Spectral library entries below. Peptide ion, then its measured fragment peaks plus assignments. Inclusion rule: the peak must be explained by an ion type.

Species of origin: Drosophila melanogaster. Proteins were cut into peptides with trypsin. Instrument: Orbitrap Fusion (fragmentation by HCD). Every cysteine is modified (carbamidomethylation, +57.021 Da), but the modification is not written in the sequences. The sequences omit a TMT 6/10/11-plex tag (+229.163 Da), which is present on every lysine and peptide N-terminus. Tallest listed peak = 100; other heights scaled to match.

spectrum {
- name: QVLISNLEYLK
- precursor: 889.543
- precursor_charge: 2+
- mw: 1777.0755
m/z  I %  label
136.076  24  imm Y
230.170  100  whole tag
330.234  15  a1+
358.228  58  b1+
376.275  63  y1+
429.302  16  a2+
457.297  58  b2+
489.360  19  y2+
570.381  50  b3+
652.425  21  y3+
683.465  27  b4+
781.466  11  y4+
884.539  19  b6+
1095.623  16  y7+
}
Probability correct: 99%